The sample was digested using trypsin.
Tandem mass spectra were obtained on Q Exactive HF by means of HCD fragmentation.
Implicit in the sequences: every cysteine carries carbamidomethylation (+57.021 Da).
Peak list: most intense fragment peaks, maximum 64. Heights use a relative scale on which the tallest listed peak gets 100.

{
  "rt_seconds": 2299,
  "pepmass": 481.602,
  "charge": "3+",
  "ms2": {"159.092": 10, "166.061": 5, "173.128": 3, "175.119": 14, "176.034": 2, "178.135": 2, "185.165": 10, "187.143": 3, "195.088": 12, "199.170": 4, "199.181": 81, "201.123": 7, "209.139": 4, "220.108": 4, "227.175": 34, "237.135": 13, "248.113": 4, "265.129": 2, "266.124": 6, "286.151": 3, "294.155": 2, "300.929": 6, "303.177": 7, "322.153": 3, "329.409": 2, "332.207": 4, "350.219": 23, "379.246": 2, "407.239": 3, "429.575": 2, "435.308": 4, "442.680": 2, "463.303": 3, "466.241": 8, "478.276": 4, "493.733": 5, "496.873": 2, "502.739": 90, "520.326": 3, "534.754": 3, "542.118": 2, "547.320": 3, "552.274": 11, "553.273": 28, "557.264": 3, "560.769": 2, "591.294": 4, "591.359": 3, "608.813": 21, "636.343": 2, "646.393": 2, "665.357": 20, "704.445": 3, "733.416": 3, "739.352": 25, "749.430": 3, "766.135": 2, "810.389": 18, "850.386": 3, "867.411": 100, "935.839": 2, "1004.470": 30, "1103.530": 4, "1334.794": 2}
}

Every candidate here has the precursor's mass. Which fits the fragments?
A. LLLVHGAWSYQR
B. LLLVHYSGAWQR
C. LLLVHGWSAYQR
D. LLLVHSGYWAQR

The answer is A. Tally of matched b and y ions: 15 for A, 10 for B, 12 for C and 11 for D.

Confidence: 99%
Fragment annotation: y7 at 867.411, y8++ at 502.739, a2 at 199.181, b2 at 227.175, y8 at 1004.470, y4 at 553.273, y5 at 739.352, LVH internal at 350.219, y10++ at 608.813, y11++ at 665.357, y6 at 810.389, y1 at 175.119, VH internal at 237.135, HG internal at 195.088, y9++ at 552.274, W immonium at 159.092, y3 at 466.241, y2 at 303.177, HGA internal at 266.124, y8-H2O++ at 493.733, y9 at 1103.530, VH-CO internal at 209.139, y2-NH3 at 286.151, LLVH internal at 463.303, b7 at 704.445, LVHG internal at 407.239, y7-NH3 at 850.386, VHG internal at 294.155